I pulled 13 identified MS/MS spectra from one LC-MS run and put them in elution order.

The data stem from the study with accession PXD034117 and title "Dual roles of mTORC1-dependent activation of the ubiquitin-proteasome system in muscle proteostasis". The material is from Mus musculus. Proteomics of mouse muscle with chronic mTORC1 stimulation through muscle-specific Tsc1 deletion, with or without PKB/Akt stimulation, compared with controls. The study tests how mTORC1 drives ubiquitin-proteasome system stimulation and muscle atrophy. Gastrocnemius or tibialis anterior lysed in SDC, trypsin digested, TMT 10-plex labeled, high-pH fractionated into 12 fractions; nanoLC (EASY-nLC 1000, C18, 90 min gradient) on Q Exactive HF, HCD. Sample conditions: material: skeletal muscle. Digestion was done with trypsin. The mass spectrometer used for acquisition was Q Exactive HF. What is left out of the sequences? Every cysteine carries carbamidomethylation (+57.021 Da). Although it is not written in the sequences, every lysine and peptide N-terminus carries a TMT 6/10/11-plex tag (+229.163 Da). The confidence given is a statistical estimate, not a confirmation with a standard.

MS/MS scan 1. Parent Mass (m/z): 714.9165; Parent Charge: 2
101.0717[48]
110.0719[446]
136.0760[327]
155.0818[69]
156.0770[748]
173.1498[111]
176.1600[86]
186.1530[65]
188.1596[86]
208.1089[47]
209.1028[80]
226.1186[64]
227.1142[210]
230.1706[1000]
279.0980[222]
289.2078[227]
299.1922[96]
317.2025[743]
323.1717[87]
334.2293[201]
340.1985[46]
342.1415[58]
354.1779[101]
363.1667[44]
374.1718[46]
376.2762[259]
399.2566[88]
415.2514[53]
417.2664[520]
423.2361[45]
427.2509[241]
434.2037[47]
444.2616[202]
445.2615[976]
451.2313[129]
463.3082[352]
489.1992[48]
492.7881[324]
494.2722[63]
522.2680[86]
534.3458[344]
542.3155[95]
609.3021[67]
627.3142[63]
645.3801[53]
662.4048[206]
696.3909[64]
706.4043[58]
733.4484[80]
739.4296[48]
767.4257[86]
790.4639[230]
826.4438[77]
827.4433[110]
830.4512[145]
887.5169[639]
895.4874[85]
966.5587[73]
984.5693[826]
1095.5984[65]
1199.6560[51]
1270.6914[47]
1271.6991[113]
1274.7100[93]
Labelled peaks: Imm-Q 101.0717, int PG 155.0818, int QP 226.1186, cleaved tag 230.1706, a1 289.2078, b1 317.2025, int QPP 323.1717, int PGAQ 354.1779, y1 376.2762, a2 417.2664, b2-H2O 427.2509, y7^2 444.2616, b2 445.2615, int PPGAQ 451.2313, y2 463.3082, y8^2 492.7881, int PPGAQA 522.2680, y3 534.3458, b3 542.3155, y4-NH3 645.3801, y4 662.4048, b5 696.3909, parent-NH3^2 706.4043, y5 733.4484, a6 739.4296, b6 767.4257, y6 790.4639, y7 887.5169, b7 895.4874, y8-H2O 966.5587, y8 984.5693, y9-NH3 1095.5984
Ranking:
1. SQPPGAQASK: 99%
Modifications: only the fixed ones
Formula: C56[13C]8H107N15[15N]2O19
Protein: Synaptopodin-2 (Synpo2, Q91YE8)
Species: Mus musculus

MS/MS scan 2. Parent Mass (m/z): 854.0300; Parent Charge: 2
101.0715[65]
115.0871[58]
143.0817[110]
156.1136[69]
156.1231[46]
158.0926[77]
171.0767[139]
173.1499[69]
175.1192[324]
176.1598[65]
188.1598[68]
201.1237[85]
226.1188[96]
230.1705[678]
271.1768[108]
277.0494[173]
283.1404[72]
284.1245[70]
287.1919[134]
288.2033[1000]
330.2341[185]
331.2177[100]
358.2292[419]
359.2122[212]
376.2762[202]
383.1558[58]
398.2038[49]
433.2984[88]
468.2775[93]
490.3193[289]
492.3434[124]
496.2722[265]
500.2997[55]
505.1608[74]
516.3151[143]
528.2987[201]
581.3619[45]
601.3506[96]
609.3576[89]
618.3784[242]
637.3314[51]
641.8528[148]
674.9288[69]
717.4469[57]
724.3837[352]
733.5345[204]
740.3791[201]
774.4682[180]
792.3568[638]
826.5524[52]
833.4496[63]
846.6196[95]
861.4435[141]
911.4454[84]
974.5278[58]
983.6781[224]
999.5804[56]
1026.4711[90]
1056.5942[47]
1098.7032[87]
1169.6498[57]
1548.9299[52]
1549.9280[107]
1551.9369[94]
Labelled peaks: cleaved tag 230.1705, a1 331.2177, b1 359.2122, y1 376.2762, a2 468.2775, y4^2 492.3434, b2 496.2722, a3 581.3619, b3 609.3576, y7^2 674.9288, b4 724.3837, y2 733.5345, a5 833.4496, y3 846.6196, b5 861.4435, b6 974.5278, y4 983.6781, y5 1098.7032
Ranking:
1. EHIDHIKK: 99%
Modifications: only the fixed ones
Formula: C69[13C]12H134N17[15N]3O19
Protein: Caveolae-associated protein 4 (Cavin4, A2AMM0)
Species: Mus musculus

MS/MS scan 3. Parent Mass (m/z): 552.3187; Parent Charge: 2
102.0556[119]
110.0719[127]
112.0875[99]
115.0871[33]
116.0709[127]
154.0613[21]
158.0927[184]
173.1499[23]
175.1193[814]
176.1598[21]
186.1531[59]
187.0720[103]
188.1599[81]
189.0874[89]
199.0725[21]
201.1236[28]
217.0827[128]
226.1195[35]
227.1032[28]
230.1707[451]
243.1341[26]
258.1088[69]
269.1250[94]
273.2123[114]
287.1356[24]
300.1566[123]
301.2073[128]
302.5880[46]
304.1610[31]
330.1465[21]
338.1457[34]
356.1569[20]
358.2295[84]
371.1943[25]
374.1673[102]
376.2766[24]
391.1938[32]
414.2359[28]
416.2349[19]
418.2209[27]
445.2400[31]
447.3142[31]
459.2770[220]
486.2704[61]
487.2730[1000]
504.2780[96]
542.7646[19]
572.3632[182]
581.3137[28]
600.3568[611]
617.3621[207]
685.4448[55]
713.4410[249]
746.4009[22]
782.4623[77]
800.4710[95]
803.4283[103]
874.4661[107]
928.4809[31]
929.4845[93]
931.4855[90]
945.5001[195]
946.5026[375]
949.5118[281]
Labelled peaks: Imm-E 102.0556, Imm-R-NH3 112.0875, y1-NH3 158.0927, y1 175.1193, int GE 187.0720, int SE-CO 189.0874, int SE-H2O 199.0725, int LS 201.1236, int SE 217.0827, cleaved tag 230.1707, int EI 243.1341, a1 273.2123, y2-NH3 287.1356, int GEI 300.1566, b1 301.2073, y2 304.1610, b2 358.2295, y3-NH3 374.1673, y3 391.1938, a3 459.2770, y4-H2O 486.2704, b3 487.2730, y4 504.2780, a4 572.3632, b4 600.3568, y5 617.3621, a5 685.4448, b5 713.4410, y6 746.4009, b6-H2O 782.4623, b6 800.4710, y7 803.4283
Ranking:
1. AGEILSER: 99%
Modifications: only the fixed ones
Formula: C44[13C]4H83N12[15N]O16
Protein: Nebulin (Neb, A0A571BF58)
Species: Mus musculus

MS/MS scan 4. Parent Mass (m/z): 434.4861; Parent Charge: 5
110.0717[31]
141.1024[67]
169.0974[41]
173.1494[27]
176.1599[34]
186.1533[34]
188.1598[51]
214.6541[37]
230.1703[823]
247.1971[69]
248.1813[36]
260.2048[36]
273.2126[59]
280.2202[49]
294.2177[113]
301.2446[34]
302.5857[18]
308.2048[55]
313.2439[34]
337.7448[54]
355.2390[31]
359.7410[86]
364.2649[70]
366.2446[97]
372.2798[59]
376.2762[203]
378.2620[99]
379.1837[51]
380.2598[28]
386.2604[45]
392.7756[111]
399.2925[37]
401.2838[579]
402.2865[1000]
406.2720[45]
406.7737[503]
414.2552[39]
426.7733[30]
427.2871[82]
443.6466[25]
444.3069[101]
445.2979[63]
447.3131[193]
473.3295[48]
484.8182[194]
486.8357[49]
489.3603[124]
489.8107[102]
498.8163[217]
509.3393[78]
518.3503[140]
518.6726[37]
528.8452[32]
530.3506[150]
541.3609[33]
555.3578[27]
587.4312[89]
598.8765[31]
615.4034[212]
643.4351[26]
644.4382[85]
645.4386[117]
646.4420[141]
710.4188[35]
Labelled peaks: cleaved tag 230.1703, b1^2 294.2177, y4^2 308.2048, y1 376.2762, b3^2 378.2620, b4^2 406.7737, y2 447.3131, y5^2 486.8357, b6-H2O^2 489.8107, b6^2 498.8163, y3 518.3503, b9^3 518.6726, y6^2 530.3506, b7^2 555.3578, b1 587.4312, b8^2 598.8765, y4 615.4034
Ranking:
1. KPAGPSISKPAAK: 99%
Modifications: only the fixed ones
Formula: C88[13C]16H178N20[15N]4O24
Protein: Myosin light chain 6B (Myl6b, Q8CI43)
Species: Mus musculus

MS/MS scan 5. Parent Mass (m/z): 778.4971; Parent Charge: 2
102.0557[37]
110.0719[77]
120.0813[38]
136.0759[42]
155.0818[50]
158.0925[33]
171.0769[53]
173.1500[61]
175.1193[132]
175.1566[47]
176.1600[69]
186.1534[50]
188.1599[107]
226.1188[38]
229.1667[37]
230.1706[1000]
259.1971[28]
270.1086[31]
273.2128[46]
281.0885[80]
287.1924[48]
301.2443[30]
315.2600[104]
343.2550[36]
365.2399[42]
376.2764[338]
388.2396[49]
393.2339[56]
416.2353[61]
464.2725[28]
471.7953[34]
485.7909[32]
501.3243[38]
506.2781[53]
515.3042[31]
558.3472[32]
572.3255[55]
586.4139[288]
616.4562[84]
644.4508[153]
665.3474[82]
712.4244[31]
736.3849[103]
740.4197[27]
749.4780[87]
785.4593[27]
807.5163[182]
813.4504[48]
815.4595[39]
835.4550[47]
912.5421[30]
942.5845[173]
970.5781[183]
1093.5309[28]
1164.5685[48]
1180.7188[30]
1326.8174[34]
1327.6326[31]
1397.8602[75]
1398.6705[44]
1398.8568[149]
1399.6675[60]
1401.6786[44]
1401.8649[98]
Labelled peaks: Imm-Y 136.0759, cleaved tag 230.1706, a1 259.1971, b1 287.1924, y1 376.2764, b4^2 485.7909, y3 586.4139, a2 616.4562, b2 644.4508, y4 749.4780, b3 807.5163, y5 912.5421, a4 942.5845, b4 970.5781, b6 1180.7188
Ranking:
1. GKYYPLK: 98%
Modifications: only the fixed ones
Formula: C67[13C]12H125N12[15N]3O16
Protein: Creatine kinase M-type (Ckm, P07310)
Species: Mus musculus
Probably mixed in: YASNAVSESMIR (2+), giving y1 175.1193, b2 464.2725, y4 506.2781, b4 665.3474, b5 736.3849, b6 835.4550, y10 1093.5309, y11 1164.5685

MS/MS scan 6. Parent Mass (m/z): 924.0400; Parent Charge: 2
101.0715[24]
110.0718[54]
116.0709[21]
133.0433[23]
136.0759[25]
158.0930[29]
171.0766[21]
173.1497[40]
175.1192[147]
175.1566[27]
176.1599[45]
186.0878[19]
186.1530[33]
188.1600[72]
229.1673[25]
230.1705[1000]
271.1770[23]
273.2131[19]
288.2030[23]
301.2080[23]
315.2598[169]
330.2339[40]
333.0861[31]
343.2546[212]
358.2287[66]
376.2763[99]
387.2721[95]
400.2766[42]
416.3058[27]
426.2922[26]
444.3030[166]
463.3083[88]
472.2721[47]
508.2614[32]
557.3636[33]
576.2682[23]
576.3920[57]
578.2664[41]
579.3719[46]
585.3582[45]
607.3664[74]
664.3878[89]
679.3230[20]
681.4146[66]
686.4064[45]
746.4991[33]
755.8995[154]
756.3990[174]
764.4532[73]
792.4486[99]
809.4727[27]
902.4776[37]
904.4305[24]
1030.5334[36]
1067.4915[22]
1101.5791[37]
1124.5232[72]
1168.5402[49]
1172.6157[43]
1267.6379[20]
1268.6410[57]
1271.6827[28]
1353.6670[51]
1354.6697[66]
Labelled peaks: Imm-Q 101.0715, cleaved tag 230.1705, a1 330.2339, b1 358.2287, y1 376.2763, y2 463.3083, b3 472.2721, a4 557.3636, y3 576.3920, b4 585.3582, b5 686.4064, y5 746.4991, b7 902.4776, b8 1030.5334, b9 1101.5791, b10 1172.6157, b11 1271.6827
Ranking:
1. QGGITSEQAAVISK: 99%
Modifications: only the fixed ones
Formula: C74[13C]8H141N19[15N]2O26

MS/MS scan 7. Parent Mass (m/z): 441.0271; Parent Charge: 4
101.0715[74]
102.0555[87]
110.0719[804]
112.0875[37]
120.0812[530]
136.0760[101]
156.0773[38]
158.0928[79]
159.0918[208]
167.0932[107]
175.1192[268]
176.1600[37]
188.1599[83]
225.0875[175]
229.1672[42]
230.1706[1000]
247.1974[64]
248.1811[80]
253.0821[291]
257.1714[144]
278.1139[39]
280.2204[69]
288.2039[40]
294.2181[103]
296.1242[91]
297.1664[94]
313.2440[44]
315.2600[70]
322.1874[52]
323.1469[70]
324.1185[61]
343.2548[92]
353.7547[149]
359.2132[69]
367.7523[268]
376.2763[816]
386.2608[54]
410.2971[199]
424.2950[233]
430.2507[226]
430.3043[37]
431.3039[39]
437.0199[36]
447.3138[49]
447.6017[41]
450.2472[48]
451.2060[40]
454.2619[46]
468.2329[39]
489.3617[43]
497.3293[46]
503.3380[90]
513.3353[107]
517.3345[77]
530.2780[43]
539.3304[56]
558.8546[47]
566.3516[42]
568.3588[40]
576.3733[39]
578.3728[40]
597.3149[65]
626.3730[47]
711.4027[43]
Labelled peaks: Imm-H 110.0719, Imm-F 120.0812, Imm-W 159.0918, cleaved tag 230.1706, y2^2 257.1714, b1^2 294.2181, b2^2 367.7523, y1 376.2763, b3^2 424.2950, y2 513.3353, b4^2 517.3345, b5-H2O^2 558.8546, y4-NH3 711.4027
Ranking:
1. KFIWTNHK: 99%
Modifications: only the fixed ones
Formula: C76[13C]12H136N17[15N]3O17
Protein: NADH dehydrogenase [ubiquinone] 1 alpha subcomplex subunit 12 (Ndufa12, Q7TMF3)
Species: Mus musculus

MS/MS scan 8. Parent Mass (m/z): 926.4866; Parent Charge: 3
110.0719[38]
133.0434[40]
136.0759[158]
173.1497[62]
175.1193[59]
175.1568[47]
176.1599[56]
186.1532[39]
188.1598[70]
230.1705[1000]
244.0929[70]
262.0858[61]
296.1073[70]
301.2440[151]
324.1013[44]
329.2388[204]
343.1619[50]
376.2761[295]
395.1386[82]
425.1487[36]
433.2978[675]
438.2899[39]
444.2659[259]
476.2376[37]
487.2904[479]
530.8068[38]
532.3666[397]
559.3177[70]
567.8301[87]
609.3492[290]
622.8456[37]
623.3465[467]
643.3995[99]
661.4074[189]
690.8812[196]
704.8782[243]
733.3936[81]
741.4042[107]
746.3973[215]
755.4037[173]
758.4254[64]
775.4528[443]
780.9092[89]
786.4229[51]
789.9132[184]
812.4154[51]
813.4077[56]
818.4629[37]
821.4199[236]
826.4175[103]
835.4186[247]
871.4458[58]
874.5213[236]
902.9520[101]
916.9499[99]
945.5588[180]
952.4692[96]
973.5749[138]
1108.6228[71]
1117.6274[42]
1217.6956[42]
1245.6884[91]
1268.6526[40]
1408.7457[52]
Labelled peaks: Imm-C(cam) 133.0434, Imm-Y 136.0759, cleaved tag 230.1705, int NE 244.0929, int TC 262.0858, int CY-CO 296.1073, a1 301.2440, int CY 324.1013, b1 329.2388, int VNE 343.1619, y1 376.2761, int CYA 395.1386, int YTC 425.1487, y2 433.2978, b2 444.2659, b5^2 487.2904, b6^2 530.8068, y3 532.3666, b7^2 559.3177, b8^2 623.3465, y4-H2O 643.3995, y4 661.4074, b9^2 704.8782, b10-H2O^2 746.3973, b10^2 755.4037, y5-NH3 758.4254, y5 775.4528, b11-H2O^2 826.4175, b11^2 835.4186, y6 874.5213, b12^2 916.9499, y7 945.5588, b13^2 952.4692, b5 973.5749, y8 1108.6228, b7 1117.6274, a8 1217.6956, b8 1245.6884, y9 1268.6526, b9 1408.7457
Ranking:
1. VDKGDSGQYTCYAVNEVGK: 99%
Modifications: only the fixed ones
Formula: C112[13C]12H196N27[15N]3O39S
Protein: Titin (Ttn, A2ASS6)
Species: Mus musculus

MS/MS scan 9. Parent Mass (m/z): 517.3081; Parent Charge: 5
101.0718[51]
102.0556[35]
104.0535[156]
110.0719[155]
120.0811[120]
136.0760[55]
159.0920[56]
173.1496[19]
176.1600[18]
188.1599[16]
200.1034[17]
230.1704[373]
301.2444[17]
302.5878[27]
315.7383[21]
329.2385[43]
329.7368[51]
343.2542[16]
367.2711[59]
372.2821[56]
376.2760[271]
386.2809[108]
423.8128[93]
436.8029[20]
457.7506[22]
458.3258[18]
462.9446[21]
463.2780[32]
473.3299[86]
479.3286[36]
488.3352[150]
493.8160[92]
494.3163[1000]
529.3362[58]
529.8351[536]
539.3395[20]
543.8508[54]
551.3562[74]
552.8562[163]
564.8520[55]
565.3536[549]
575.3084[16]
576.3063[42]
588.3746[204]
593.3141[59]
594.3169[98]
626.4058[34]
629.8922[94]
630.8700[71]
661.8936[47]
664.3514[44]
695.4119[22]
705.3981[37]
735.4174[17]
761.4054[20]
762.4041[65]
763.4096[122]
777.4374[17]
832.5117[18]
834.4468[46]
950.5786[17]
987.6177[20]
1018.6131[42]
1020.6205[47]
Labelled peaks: Imm-E 102.0556, Imm-M 104.0535, cleaved tag 230.1704, b2^2 329.7368, y2^2 367.2711, y1 376.2760, b3^2 386.2809, y3^2 423.8128, b4^2 436.8029, y4-H2O^2 479.3286, y4^2 488.3352, b5^2 494.3163, b6^2 529.8351, y5-H2O^2 543.8508, y5^2 552.8562, b7^2 565.3536, y6^2 588.3746, y7-CH4SO^2 629.8922, b8^2 630.8700, y7^2 661.8936, b5 987.6177
Ranking:
1. KAITDAAMM[Oxidation]AEELKK: 98%
Modifications: oxidation on M9
Formula: C102[13C]16H204N22[15N]4O32S2

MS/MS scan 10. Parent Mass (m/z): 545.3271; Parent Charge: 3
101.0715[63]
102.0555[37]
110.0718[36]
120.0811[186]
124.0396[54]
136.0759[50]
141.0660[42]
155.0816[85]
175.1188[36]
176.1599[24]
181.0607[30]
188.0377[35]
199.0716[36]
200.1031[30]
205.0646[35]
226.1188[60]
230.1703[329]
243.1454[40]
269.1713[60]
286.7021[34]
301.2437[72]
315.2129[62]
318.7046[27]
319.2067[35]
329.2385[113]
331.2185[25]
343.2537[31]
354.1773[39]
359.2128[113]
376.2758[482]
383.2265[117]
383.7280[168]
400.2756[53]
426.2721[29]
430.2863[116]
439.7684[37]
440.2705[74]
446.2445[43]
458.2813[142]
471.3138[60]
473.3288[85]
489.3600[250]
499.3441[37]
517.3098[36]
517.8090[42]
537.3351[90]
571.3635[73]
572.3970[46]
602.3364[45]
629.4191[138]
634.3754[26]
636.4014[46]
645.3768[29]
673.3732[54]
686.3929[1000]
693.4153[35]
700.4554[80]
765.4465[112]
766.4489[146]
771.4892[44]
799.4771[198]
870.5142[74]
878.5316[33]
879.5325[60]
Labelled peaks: Imm-E 102.0555, int AAG 200.1031, int GM[Oxidation] 205.0646, cleaved tag 230.1703, y3-CH4SO^2 286.7021, y3^2 318.7046, a1 331.2185, b1 359.2128, y1 376.2758, a2 430.2863, b2-H2O 440.2705, b2 458.2813, y2 489.3600, b3 571.3635, y3-CH4SO 572.3970, y4-CH4SO 629.4191, y3 636.4014, b4 686.3929, y4 693.4153, y5-CH4SO 700.4554, y6-CH4SO 771.4892, b5 799.4771, b6 870.5142
Ranking:
1. EVLDIAAGM[Oxidation]IK: 99%
Modifications: oxidation on M9
Formula: C67[13C]8H130N14[15N]2O21S

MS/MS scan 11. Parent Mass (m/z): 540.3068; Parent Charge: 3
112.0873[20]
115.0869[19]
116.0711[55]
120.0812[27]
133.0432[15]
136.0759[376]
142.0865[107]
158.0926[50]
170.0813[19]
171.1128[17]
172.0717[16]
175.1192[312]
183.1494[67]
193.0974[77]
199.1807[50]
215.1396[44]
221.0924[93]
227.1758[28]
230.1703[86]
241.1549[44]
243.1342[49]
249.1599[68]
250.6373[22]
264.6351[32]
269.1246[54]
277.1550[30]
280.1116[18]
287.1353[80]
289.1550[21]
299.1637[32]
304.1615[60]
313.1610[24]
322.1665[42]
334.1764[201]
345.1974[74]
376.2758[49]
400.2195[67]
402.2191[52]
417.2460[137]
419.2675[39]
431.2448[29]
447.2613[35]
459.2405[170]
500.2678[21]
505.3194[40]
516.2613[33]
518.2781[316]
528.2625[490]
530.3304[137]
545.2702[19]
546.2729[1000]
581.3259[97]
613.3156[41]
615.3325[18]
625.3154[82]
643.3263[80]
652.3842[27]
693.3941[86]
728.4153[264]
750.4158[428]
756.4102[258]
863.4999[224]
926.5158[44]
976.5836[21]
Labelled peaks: Imm-R-NH3 112.0873, Imm-Y 136.0759, y1-NH3 158.0926, int LG 171.1128, y1 175.1192, int GY-CO 193.0974, int IL-CO 199.1807, int IE-CO 215.1396, int GY 221.0924, int IL 227.1758, cleaved tag 230.1703, int IE 243.1342, int YI-CO 249.1599, int YI 277.1550, y2-NH3 287.1353, y2 304.1615, int LGY 334.1764, b1 345.1974, y3-NH3 400.2195, b2 402.2191, y3 417.2460, a3 431.2448, int ILGY 447.2613, b3 459.2405, a4 518.2781, b4-H2O 528.2625, y4 530.3304, b4 546.2729, a5 615.3325, b5-H2O 625.3154, b5 643.3263, y5 693.3941, a6 728.4153, y6 750.4158, b6 756.4102, y7 863.4999, b8 926.5158, y8 976.5836
Ranking:
1. DGGSPILGYIIER: 99%
Modifications: only the fixed ones
Formula: C70[13C]4H120N17[15N]O22
Protein: Titin (Ttn, A2ASS6)
Species: Mus musculus

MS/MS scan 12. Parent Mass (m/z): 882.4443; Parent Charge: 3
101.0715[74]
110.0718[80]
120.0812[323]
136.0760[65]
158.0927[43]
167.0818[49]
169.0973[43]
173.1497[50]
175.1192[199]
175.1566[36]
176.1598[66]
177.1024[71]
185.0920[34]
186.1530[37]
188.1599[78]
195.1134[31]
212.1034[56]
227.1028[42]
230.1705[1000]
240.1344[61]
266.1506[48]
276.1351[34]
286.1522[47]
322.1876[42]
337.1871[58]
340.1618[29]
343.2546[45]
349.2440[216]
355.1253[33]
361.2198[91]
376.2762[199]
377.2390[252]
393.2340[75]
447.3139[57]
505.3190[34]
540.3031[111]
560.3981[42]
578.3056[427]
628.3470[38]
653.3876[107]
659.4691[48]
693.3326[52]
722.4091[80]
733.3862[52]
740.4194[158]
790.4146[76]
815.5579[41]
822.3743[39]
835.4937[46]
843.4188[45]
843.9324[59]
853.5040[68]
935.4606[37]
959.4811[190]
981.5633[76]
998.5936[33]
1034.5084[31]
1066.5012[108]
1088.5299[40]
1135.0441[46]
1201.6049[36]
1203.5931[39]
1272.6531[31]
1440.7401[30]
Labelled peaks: Imm-Q 101.0715, Imm-F 120.0812, y1-NH3 158.0927, y1 175.1192, cleaved tag 230.1705, int AGF 276.1351, y2-NH3 286.1522, int PNQ 340.1618, a1 349.2440, b1 377.2390, y5 578.3056, y6 693.3326, b9^2 790.4146, y7 822.3743, y8 935.4606, b13^2 1034.5084, y9 1066.5012, y17^2 1135.0441
Ranking:
1. FPNQEDFKDMIEDAGFQR: 90%
Modifications: only the fixed ones
Formula: C112[13C]8H179N27[15N]2O36S
Protein: 2-methoxy-6-polyprenyl-1,4-benzoquinol methylase, mitochondrial (Coq5, Q9CXI0)
Species: Mus musculus

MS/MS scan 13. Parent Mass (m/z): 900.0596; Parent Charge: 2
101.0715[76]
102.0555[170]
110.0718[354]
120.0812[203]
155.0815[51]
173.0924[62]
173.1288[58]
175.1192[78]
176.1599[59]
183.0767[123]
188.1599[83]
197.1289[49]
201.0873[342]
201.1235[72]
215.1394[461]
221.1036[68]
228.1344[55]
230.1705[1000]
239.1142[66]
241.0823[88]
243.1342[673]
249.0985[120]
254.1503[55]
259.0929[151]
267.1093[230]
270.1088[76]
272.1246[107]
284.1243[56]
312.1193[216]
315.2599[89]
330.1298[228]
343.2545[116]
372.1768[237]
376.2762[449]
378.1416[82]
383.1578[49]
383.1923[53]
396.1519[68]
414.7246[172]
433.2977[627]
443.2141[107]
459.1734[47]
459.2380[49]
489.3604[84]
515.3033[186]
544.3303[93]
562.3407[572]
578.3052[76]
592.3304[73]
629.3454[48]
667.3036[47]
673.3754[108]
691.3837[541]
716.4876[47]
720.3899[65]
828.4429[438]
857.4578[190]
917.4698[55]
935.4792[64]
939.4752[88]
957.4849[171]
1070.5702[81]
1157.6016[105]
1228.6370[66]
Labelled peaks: cleaved tag 230.1705, a1 315.2599, b1 343.2545, y1 376.2762, y2 489.3604, b3 515.3033, b4 629.3454, y4 716.4876, b6 857.4578
Ranking:
1. IGDNLDILNLLK: 90%
Modifications: only the fixed ones
Formula: C76[13C]8H145N17[15N]2O23
Protein: Uveal autoantigen with coiled-coil domains and ankyrin repeats (Uaca, Q8CGB3)
Species: Mus musculus
Probably mixed in: QLEAEKLELQSALEEAEASLEHEEGK (4+), giving y2 433.2977, y3 562.3407, y4 691.3837, y5 828.4429, y6 957.4849, y7 1070.5702, y8 1157.6016, y9 1228.6370